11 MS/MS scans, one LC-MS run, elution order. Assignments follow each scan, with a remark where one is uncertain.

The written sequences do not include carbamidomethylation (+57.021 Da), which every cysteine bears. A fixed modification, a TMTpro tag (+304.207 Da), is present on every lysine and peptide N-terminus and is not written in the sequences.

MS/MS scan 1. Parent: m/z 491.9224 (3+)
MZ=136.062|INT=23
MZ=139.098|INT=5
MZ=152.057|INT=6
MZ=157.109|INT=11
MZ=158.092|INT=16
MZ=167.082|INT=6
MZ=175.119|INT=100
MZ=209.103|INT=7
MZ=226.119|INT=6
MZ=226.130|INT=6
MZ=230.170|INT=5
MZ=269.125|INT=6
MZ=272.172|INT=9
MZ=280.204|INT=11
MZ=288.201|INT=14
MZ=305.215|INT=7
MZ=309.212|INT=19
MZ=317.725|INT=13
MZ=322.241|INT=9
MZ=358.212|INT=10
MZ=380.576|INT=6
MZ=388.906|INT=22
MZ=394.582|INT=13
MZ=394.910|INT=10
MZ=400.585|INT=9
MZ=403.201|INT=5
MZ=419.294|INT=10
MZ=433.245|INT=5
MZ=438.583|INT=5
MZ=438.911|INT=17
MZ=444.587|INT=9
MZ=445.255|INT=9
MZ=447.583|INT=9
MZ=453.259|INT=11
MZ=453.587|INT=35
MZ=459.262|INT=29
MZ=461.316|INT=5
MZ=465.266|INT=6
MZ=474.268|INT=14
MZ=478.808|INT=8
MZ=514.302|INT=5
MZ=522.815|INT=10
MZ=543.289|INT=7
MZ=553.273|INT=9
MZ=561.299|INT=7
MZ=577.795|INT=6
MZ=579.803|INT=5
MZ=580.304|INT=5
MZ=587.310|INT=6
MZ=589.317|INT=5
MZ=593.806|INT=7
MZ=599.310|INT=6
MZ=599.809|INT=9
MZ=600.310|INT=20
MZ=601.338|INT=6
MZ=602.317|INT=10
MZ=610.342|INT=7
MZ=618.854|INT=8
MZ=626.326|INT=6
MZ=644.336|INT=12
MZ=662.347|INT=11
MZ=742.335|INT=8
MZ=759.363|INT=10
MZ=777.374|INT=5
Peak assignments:
- 157.109: y(1)-H2O
- 158.092: y(1)-NH3
- 175.119: y(1)
- 305.215: cleaved tag
- 309.212: b(2) 2+
- 358.212: b(3)-NH3 2+
- 459.262: precursor-H3PO4 3+
- 461.316: b(1)
- 474.268: y(4)
- 543.289: y(5)-H2O
- 561.299: y(5)
- 601.338: b(8)-H3PO4 2+
- 644.336: y(6)-H3PO4
- 759.363: y(7)-H3PO4
Top hit: RRDT(ph)SGLER (prob. 60%); alternatively RRDTS(ph)GLER (prob. 40%)
Same sequence; the site is what is uncertain.
Protein match: Pinin (Pnn, O35691)
Location: 662-670

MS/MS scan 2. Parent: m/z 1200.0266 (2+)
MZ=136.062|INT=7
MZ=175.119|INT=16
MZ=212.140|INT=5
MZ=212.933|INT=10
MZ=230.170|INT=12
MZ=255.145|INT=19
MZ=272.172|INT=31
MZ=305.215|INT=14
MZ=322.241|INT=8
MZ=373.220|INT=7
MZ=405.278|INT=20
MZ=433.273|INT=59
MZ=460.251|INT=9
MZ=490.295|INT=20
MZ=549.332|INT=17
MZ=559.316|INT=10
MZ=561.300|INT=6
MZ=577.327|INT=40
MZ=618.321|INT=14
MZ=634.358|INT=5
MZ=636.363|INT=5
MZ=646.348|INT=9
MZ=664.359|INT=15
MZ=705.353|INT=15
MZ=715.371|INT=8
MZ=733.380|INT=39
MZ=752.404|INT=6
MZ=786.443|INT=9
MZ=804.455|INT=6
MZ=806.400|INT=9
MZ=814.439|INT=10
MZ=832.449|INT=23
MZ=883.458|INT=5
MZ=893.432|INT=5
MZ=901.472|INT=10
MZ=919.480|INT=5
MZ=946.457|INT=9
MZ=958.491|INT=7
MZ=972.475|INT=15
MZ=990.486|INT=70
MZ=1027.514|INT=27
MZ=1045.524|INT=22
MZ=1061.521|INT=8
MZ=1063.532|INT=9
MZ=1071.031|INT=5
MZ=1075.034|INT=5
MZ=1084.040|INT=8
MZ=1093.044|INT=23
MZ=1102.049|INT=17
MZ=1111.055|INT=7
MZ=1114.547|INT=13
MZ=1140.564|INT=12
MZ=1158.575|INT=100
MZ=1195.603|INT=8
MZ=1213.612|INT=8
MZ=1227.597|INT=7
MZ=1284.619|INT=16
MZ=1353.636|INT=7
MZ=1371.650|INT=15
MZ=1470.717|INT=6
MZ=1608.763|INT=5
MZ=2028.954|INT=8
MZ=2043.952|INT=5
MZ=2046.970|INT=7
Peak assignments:
- 175.119: y(1)
- 255.145: y(2)-NH3
- 272.172: y(2)
- 305.215: cleaved tag
- 373.220: y(3)
- 405.278: a(1)
- 433.273: b(1)
- 460.251: y(4)
- 490.295: b(2)
- 549.332: a(3)
- 559.316: b(3)-H2O
- 561.300: y(5)
- 577.327: b(3)
- 618.321: y(6)
- 636.363: a(4)
- 646.348: b(4)-H2O
- 664.359: b(4)
- 705.353: y(7)
- 733.380: b(5)-H3PO4
- 806.400: y(8)
- 832.449: b(6)-H3PO4
- 893.432: y(9)
- 919.480: b(7)-H3PO4
- 972.475: y(10)-H2O
- 990.486: y(10)
- 1061.521: y(11)
- 1140.564: y(12)-H2O
- 1158.575: y(12)
- 1227.597: y(13)-H3PO4
- 1284.619: y(14)-H3PO4
- 1371.650: y(15)-H3PO4
- 1470.717: y(16)-H3PO4
Top hit: QGSSS(ph)VSGS(ph)PAPSTSGTSTPR (prob. 95%)
Error: +0.5 ppm
Protein match: Voltage-dependent P/Q-type calcium channel subunit alpha-1A (Cacna1a, P97445)
Location: 2212-2232

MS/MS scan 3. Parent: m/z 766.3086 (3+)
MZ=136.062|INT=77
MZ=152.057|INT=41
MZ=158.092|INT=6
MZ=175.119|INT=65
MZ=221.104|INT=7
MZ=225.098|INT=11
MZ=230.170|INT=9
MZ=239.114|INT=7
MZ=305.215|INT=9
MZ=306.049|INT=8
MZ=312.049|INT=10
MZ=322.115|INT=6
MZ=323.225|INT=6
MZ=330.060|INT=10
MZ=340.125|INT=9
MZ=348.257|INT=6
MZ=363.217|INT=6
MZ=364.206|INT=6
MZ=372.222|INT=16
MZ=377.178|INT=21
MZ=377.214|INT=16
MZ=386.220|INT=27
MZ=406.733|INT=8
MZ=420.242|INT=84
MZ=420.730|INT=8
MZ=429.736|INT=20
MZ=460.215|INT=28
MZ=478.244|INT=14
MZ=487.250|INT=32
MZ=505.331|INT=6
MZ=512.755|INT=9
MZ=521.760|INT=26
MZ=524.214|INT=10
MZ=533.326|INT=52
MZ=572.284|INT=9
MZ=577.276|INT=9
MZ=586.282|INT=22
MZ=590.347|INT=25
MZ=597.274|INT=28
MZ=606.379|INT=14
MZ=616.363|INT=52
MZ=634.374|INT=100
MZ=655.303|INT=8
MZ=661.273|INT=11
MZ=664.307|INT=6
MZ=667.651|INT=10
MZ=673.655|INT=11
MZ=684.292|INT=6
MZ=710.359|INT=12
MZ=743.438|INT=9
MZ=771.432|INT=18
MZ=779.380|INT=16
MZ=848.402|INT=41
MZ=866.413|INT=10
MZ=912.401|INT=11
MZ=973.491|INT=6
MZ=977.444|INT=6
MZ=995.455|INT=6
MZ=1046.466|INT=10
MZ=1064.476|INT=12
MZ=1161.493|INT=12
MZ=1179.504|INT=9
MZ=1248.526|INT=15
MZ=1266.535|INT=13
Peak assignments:
- 158.092: y(1)-NH3
- 175.119: y(1)
- 221.104: TH-H2O internal
- 225.098: HS internal
- 239.114: TH internal
- 305.215: cleaved tag
- 322.115: HSD-H2O internal
- 340.125: HSD internal
- 377.178: y(3)
- 377.214: b(4)-H2O 2+
- 386.220: b(4) 2+
- 420.242: b(1)
- 420.730: b(5)-H2O 2+
- 429.736: b(5) 2+
- 460.215: y(4)-CH4SO
- 478.244: b(6)-H2O 2+
- 487.250: b(6) 2+
- 505.331: a(2)
- 521.760: b(7)-H3PO4 2+
- 524.214: y(4)
- 533.326: b(2)
- 586.282: b(8)-H3PO4 2+
- 597.274: y(5)-CH4SO
- 606.379: a(3)
- 616.363: b(3)-H2O
- 634.374: b(3)
- 661.273: y(5)
- 710.359: y(6)-CH4SO
- 743.438: a(4)
- 771.432: b(4)
- 973.491: b(6)
Top hit: DLTHSDS(ph)ESS(ph)LHM(ox)SDR (prob. 65%); alternatively DLTHSDS(ph)ES(ph)SLHM(ox)SDR (prob. 30%)
Same sequence; the site is what is uncertain.
Protein match: Stromal interaction molecule 1 (Stim1, P70302)
Location: 515-530

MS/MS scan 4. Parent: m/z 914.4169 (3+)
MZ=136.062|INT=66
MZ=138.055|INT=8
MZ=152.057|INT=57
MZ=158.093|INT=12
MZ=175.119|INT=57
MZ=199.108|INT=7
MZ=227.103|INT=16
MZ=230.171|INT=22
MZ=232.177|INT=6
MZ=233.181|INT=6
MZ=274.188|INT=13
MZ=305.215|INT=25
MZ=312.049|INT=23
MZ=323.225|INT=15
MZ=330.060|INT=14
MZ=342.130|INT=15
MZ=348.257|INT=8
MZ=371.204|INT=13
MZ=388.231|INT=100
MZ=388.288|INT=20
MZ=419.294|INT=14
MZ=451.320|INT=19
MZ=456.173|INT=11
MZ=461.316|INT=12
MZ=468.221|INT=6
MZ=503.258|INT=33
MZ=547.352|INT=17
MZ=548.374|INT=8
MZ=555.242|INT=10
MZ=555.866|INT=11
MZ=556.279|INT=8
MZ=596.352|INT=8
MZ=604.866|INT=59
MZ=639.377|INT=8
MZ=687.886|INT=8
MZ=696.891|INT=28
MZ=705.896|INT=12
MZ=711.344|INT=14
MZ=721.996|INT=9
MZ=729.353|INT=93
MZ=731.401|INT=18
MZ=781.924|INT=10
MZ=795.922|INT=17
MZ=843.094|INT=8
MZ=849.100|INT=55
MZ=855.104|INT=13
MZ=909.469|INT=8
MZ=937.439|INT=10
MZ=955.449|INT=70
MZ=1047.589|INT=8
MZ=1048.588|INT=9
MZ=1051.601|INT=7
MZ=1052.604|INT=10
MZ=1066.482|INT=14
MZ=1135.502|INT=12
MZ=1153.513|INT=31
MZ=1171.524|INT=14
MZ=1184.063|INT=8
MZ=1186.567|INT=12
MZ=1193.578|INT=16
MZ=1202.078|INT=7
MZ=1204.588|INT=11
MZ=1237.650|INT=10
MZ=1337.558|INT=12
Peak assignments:
- 158.093: y(1)-NH3
- 175.119: y(1)
- 199.108: EP-CO internal
- 227.103: EP internal
- 274.188: y(2)
- 305.215: cleaved tag
- 342.130: PED internal
- 371.204: y(3)-NH3
- 388.231: y(3)
- 456.173: PEDN internal
- 461.316: b(1)
- 503.258: y(4)
- 547.352: b(4) 2+
- 555.242: PEDNV internal
- 596.352: b(5)-NH3 2+
- 604.866: b(5) 2+
- 639.377: b(6)-H3PO4 2+
- 696.891: b(7)-H3PO4 2+
- 711.344: y(6)-H2O
- 729.353: y(6)
- 937.439: y(8)-H2O
- 955.449: y(8)
- 1066.482: y(9)-H2O
- 1153.513: y(10)-H3PO4
Top hit: RKAEDS(ph)DS(ph)EPEPEDNVR (prob. 99%)
Error: +1.8 ppm
Protein match: 5'-3' exoribonuclease 2 (Xrn2, Q9DBR1)
Location: 494-510

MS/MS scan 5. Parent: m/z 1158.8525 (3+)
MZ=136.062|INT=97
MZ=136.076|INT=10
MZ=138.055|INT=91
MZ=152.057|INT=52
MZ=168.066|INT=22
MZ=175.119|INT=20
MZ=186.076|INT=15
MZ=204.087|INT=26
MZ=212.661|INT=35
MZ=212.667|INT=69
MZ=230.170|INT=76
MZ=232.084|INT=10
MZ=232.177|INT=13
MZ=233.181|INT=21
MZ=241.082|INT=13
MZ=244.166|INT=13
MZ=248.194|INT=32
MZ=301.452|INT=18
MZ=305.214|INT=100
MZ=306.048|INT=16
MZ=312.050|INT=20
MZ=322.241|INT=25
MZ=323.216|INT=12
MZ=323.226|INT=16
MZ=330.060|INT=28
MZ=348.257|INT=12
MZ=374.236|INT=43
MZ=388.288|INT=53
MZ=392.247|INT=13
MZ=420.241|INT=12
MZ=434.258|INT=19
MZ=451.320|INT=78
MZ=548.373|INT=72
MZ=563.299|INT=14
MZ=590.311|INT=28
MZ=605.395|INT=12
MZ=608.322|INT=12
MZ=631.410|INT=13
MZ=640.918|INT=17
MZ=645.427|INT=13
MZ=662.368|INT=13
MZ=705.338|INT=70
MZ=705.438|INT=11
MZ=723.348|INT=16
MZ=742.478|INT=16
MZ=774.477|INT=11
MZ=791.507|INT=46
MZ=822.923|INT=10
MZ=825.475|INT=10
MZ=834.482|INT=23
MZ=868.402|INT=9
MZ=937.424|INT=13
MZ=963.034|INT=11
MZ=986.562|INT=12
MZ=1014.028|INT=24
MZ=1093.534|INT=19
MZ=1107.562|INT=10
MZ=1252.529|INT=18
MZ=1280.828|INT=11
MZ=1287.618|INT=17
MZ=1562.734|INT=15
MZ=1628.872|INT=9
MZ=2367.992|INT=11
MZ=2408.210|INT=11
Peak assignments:
- 136.076: imm Y
- 305.214: cleaved tag
- 392.247: b(1)
- 451.320: y(1)
- 590.311: b(3)-H3PO4
- 640.918: y(6) 2+
- 705.338: b(4)-H3PO4
- 705.438: y(7) 2+
- 774.477: y(4)-NH3
- 791.507: y(4)
- 825.475: y(9)-H2O 2+
- 834.482: y(9) 2+
- 868.402: b(5)-H3PO4
- 1014.028: y(12) 2+
- 1280.828: y(6)
- 1287.618: y(17)-H3PO4 2+
Top hit: ST(ph)DDYS(ph)EADEDDEEEGKPSRK (prob. 35%); alternatively S(ph)TDDYS(ph)EADEDDEEEGKPSRK (prob. 35%); alternatively STDDY(ph)S(ph)EADEDDEEEGKPSRK (prob. 30%)
Same sequence; the site is what is uncertain.
Protein match: Remodeling and spacing factor 1 (Rsf1, E9PWW9)
Location: 1281-1301

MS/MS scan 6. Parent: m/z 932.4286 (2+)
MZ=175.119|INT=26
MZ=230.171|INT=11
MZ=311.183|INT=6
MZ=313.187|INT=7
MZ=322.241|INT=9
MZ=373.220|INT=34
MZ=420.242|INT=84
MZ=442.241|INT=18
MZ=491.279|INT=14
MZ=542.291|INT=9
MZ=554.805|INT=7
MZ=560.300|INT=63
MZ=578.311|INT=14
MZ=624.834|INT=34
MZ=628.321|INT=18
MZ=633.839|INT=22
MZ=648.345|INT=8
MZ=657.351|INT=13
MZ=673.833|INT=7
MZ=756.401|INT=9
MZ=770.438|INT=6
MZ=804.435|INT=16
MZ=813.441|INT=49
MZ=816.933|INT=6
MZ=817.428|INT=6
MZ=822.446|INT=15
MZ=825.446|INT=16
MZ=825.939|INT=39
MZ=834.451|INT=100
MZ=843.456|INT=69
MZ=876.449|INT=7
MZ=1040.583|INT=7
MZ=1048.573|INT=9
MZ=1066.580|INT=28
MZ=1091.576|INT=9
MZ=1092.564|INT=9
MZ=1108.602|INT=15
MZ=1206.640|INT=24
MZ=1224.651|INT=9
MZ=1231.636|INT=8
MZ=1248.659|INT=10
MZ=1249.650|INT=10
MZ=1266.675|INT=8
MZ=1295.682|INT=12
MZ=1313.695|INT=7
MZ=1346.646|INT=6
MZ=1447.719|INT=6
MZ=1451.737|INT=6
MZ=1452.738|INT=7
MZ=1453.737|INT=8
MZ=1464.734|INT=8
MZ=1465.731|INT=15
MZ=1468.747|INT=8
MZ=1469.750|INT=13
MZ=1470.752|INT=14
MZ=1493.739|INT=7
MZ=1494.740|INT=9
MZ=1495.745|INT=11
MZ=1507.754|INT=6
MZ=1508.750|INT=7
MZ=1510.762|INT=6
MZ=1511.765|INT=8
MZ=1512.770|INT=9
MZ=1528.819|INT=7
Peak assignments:
- 175.119: y(1)
- 373.220: y(3)
- 420.242: b(1)
- 442.241: y(4)-H3PO4
- 491.279: b(2)
- 554.805: y(9)-H3PO4 2+
- 560.300: b(3)-H3PO4
- 628.321: y(5)-H3PO4
- 657.351: b(4)-H3PO4
- 673.833: y(11)-H3PO4 2+
- 770.438: b(5)-H3PO4
- 1040.583: b(7)-H3PO4
- 1108.602: y(9)-H3PO4
- 1346.646: y(11)-H3PO4
Top hit: DAS(ph)PINRWS(ph)PTR (prob. 60%); alternatively DAS(ph)PINRWSPT(ph)R (prob. 35%)
Same sequence; the site is what is uncertain.

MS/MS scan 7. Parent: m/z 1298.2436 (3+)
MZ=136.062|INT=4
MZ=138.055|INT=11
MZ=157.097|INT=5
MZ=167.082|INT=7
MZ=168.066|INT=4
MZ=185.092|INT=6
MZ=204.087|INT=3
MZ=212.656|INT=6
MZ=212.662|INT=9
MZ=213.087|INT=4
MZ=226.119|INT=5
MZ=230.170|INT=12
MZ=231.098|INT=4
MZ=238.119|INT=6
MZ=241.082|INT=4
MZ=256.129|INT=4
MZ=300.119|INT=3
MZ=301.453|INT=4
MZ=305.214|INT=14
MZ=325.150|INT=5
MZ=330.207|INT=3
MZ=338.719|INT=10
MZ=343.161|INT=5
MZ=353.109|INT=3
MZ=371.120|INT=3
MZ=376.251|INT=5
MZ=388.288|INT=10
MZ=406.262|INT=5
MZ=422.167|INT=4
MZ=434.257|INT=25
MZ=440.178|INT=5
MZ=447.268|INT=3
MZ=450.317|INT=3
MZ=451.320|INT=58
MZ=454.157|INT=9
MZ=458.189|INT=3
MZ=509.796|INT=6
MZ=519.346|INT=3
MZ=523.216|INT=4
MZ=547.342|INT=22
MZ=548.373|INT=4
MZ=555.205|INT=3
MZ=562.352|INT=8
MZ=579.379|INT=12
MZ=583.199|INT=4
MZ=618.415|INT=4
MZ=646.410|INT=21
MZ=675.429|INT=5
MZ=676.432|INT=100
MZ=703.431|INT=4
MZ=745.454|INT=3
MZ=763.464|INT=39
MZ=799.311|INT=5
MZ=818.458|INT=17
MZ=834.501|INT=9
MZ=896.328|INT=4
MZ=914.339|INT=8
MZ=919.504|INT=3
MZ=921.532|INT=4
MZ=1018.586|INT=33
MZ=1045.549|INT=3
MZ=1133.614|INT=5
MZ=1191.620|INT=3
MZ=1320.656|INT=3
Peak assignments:
- 157.097: VG internal
- 167.082: PS-H2O internal
- 185.092: PS internal
- 213.087: DP internal
- 226.119: QP internal
- 231.098: ET internal
- 238.119: PSA-H2O internal
- 256.129: PSA internal
- 300.119: DPS internal
- 305.214: cleaved tag
- 330.207: y(3)-NH3 2+
- 338.719: y(3) 2+
- 343.161: PSAS internal
- 406.262: a(1)
- 434.257: b(1)
- 451.320: y(1)
- 509.796: y(7) 2+
- 519.346: a(2)
- 547.342: b(2)
- 562.352: y(2)-NH3
- 579.379: y(2)
- 618.415: a(3)
- 646.410: b(3)
- 676.432: y(3)
- 703.431: b(4)
- 745.454: y(4)-H2O
- 763.464: y(4)
- 818.458: b(5)
- 834.501: y(5)
- 919.504: b(6)
- 921.532: y(6)
- 1018.586: y(7)
- 1045.549: b(8)-H2O
- 1133.614: y(8)
- 1191.620: b(9)
- 1320.656: b(10)
Top hit: ELVGDTGSQEGDNEQPSGS(ph)ETEEDPSASPQK (prob. 30%); alternatively ELVGDTGSQEGDNEQPS(ph)GSETEEDPSASPQK (prob. 30%); alternatively ELVGDTGSQEGDNEQPSGSET(ph)EEDPSASPQK (prob. 25%)
Same sequence; the site is what is uncertain.
Protein match: Small integral membrane protein 13 (Smim13, E9Q942)
Location: 43-73

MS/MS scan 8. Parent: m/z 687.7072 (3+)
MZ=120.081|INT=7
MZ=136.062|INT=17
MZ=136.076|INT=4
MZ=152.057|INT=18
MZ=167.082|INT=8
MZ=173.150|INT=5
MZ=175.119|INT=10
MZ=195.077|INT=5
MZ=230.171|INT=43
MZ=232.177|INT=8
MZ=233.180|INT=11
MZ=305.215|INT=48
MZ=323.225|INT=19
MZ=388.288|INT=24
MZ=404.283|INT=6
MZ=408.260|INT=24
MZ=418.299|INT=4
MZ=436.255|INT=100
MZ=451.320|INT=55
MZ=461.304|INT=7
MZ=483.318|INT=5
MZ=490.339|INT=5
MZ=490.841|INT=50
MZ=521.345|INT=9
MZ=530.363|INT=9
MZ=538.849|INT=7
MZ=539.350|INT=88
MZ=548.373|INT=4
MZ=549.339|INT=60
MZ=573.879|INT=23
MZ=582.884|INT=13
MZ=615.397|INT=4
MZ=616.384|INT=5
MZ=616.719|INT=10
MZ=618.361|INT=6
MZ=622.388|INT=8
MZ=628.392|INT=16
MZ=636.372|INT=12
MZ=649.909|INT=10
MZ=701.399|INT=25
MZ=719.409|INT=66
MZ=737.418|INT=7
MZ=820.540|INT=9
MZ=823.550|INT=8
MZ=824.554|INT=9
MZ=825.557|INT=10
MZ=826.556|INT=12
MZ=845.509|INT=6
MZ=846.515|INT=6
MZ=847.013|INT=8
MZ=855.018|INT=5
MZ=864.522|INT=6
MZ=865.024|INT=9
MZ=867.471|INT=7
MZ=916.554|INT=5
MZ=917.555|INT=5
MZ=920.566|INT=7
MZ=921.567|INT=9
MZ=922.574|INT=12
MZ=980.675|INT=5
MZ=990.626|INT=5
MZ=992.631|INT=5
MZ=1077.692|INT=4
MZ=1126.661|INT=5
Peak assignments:
- 305.215: cleaved tag
- 408.260: a(1)
- 436.255: b(1)
- 451.320: y(1)
- 490.841: y(3) 2+
- 521.345: a(2)
- 530.363: PK internal
- 549.339: b(2)
- 573.879: y(5)-H3PO4 2+
- 618.361: b(3)-H2O
- 636.372: b(3)
- 719.409: b(4)-H3PO4
- 980.675: y(3)
Top hit: MIST(ph)PS(ph)PKK (prob. 98%)
Error: +1.6 ppm
Protein match: Nuclear cap-binding protein subunit 3 (Ncbp3, Q8BZR9)
Location: 405-413

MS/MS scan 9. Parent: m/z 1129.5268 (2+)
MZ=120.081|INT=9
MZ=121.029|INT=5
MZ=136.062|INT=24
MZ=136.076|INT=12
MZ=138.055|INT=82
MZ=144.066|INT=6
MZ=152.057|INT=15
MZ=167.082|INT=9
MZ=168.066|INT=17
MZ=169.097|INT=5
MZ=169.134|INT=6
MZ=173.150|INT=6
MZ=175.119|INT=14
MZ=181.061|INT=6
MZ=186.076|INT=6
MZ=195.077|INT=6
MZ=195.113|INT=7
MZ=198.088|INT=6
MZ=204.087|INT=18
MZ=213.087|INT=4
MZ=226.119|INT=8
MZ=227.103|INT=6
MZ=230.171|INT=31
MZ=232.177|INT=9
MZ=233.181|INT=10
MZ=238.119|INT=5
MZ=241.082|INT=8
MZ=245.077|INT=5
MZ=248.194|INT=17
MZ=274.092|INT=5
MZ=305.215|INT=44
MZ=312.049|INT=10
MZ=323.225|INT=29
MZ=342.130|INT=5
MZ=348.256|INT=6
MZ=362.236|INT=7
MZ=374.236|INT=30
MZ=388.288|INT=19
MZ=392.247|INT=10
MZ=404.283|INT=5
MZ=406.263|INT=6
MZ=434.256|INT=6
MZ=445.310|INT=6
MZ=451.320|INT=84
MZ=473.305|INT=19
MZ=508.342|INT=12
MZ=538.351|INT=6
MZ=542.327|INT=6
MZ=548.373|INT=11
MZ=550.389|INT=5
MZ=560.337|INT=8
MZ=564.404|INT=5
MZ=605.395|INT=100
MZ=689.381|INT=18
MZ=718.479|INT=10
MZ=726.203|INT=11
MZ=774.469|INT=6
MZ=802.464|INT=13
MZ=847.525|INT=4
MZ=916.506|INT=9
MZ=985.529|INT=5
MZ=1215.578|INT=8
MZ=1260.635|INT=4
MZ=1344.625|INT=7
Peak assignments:
- 305.215: cleaved tag
- 451.320: y(1)
- 473.305: b(2)-H3PO4
- 508.342: y(2)
- 560.337: b(3)-H3PO4
- 605.395: y(3)
- 689.381: b(4)-H3PO4
- 718.479: y(4)
- 802.464: b(5)-H3PO4
- 847.525: y(5)
- 916.506: b(6)-H3PO4
- 1260.635: y(9)-H3PO4
Top hit: S(ph)VSEINS(ph)DDELPGK (prob. 55%); alternatively SVS(ph)EINS(ph)DDELPGK (prob. 40%)
Same sequence; the site is what is uncertain.
Protein match: TATA element modulatory factor (Tmf1, B9EKI3)
Location: 334-347

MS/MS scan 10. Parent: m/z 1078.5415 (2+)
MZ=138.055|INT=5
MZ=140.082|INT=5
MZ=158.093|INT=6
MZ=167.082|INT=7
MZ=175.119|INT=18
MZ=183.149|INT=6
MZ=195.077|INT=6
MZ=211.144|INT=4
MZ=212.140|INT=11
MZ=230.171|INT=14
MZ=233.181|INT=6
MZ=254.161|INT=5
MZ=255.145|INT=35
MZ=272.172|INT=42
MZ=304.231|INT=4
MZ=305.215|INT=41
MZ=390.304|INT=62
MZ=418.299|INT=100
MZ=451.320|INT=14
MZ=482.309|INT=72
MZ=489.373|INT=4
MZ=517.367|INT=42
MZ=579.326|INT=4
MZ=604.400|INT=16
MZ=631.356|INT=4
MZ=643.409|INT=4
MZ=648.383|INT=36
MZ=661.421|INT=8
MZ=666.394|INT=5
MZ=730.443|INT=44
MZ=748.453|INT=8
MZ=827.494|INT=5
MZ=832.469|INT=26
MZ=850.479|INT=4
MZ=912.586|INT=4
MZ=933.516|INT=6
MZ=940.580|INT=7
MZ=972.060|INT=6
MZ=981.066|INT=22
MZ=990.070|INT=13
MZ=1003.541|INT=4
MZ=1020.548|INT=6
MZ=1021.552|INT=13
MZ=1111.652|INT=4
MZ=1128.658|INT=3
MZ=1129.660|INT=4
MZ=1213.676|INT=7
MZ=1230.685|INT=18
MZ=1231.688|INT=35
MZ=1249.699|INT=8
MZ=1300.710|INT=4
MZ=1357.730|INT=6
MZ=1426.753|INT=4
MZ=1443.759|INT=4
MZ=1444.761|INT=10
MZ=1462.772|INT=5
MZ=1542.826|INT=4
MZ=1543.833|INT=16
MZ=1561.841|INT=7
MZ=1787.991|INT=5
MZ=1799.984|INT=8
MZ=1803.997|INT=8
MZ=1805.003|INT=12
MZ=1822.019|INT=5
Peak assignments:
- 158.093: y(1)-NH3
- 175.119: y(1)
- 183.149: PI-CO internal
- 211.144: PI internal
- 254.161: y(2)-H2O
- 255.145: y(2)-NH3
- 272.172: y(2)
- 305.215: cleaved tag
- 390.304: a(1)
- 418.299: b(1)
- 482.309: y(4)
- 489.373: a(2)
- 517.367: b(2)
- 604.400: b(3)
- 643.409: b(4)-H2O
- 648.383: y(6)-H3PO4
- 661.421: b(4)
- 730.443: b(5)-H3PO4
- 827.494: b(6)-H3PO4
- 832.469: y(8)-H3PO4
- 933.516: y(9)-H3PO4
- 940.580: b(7)-H3PO4
- 1020.548: b(7)-H2O
- 1128.658: b(9)-H3PO4
- 1129.660: b(9)-H3PO4 M+1
- 1230.685: y(12)-H3PO4
Top hit: IVSGS(ph)PISTPSPS(ph)PLPR (prob. 50%); alternatively IVSGS(ph)PISTPS(ph)PSPLPR (prob. 40%); alternatively IVSGS(ph)PIST(ph)PSPSPLPR (prob. 5%)
Same sequence; the site is what is uncertain.
Protein match: YEATS domain-containing protein 2 (Yeats2, Q3TUF7)
Location: 460-476

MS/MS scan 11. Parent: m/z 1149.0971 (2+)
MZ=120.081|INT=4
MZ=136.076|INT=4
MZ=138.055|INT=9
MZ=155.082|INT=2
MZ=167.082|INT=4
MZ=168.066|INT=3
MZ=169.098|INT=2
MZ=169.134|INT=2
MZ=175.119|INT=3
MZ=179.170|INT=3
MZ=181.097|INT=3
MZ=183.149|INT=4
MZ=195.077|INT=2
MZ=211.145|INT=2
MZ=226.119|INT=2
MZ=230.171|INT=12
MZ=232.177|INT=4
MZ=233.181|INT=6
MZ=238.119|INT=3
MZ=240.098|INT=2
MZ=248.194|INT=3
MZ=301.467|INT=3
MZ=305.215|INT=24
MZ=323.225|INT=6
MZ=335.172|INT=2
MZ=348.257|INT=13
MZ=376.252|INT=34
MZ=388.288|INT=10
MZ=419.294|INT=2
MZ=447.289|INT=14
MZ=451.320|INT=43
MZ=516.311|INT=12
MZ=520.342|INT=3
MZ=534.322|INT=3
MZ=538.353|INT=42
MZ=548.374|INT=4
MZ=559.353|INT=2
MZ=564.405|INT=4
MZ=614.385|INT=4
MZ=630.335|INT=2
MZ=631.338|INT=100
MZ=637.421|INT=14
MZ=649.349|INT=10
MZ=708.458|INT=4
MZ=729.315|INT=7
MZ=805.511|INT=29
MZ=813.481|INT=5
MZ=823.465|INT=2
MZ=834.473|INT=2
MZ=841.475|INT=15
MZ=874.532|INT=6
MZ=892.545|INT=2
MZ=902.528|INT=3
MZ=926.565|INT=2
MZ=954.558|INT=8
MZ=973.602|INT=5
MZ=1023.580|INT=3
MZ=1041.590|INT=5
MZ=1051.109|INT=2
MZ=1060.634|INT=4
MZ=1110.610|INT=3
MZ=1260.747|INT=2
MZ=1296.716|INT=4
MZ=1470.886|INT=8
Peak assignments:
- 169.098: PA internal
- 183.149: PL-CO internal
- 211.145: PL internal
- 305.215: cleaved tag
- 348.257: a(1)
- 376.252: b(1)
- 419.294: a(2)
- 447.289: b(2)
- 451.320: y(1)
- 516.311: b(3)-H3PO4
- 520.342: y(2)-H2O
- 538.353: y(2)
- 631.338: b(4)-H3PO4
- 637.421: y(3)
- 708.458: y(4)
- 729.315: b(4)
- 805.511: y(5)
- 841.475: b(6)-H3PO4
- 874.532: y(6)-H3PO4
- 954.558: b(7)-H3PO4
- 973.602: y(7)-H3PO4
- 1041.590: b(8)-H3PO4
- 1060.634: y(8)-H3PO4
- 1260.747: y(10)-H3PO4
- 1470.886: y(12)-H3PO4
Top hit: AAS(ph)DPLLSSVS(ph)PAVSK (prob. 80%); alternatively AAS(ph)DPLLSS(ph)VSPAVSK (prob. 10%)
Same sequence; the site is what is uncertain.
Protein match: Transcription factor E3 (Tfe3, Q64092)
Location: 543-558

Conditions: In terms of species, the sample is from Mus musculus. Sample details: run type: fraction series; material: leukemia cells from xenograft; health: CRLF2-rearranged Ph-like B-cell acute lymphoblastic leukemia; treatment: ruxolitinib in vivo; extract: TiO2 phosphopeptide enrichment; mixed channels: ruxolitinib 0, 3, 7, 28, 56 days in two xenograft models; fraction: 8. The proteins were cleaved with trypsin. The mass spectrometer used was Q Exactive HF, with HCD as the fragmentation method.